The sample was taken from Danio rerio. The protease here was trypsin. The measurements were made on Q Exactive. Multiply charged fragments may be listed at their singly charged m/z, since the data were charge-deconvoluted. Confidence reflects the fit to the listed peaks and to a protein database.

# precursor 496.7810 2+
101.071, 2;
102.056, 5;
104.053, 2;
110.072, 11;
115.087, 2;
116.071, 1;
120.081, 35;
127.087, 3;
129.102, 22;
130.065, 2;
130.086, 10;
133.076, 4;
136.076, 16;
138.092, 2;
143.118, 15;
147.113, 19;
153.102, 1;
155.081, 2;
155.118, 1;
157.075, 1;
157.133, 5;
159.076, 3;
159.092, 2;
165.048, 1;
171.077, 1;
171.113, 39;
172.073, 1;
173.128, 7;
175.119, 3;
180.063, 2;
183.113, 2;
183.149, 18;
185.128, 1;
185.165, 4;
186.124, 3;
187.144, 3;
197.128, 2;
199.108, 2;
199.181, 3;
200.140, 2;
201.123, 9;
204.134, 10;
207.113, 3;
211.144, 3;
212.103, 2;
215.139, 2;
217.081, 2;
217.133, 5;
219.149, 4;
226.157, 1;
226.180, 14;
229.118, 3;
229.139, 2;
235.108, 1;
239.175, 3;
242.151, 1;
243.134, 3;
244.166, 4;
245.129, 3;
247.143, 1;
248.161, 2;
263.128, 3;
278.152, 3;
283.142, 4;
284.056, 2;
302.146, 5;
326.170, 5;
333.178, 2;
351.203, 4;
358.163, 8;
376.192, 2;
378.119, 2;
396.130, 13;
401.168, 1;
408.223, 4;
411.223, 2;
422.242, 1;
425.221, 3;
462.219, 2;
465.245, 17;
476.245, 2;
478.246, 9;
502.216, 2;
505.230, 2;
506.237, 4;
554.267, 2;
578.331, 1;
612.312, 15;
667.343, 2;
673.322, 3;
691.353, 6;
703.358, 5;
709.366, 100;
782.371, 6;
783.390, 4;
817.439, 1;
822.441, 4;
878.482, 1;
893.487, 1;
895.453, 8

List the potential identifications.
VAIPFGGFGK
Assignment confidence: 0.99
Close rivals: none

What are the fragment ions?
709.366 (y7), 171.113 (b2), 120.081 (F immonium), 129.102 (y1-H2O), 147.113 (y1), 183.149 (int(IP-CO)), 465.245 (y5), 612.312 (y6), 143.118 (a2), 204.134 (y2), 130.086 (y1-NH3), 217.133 (int(PF-CO)), 157.133 (int(AI-CO)), 506.237 (int(PFGGF)), 408.223 (y4), 351.203 (y3), 211.144 (int(IP)), 245.129 (int(PF)), 186.124 (y2-H2O), 893.487 (y9), 185.128 (int(AI)), 153.102 (b2-H2O)

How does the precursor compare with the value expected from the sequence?
The theoretical m/z is 496.7818, which gives an error of -1.7 ppm.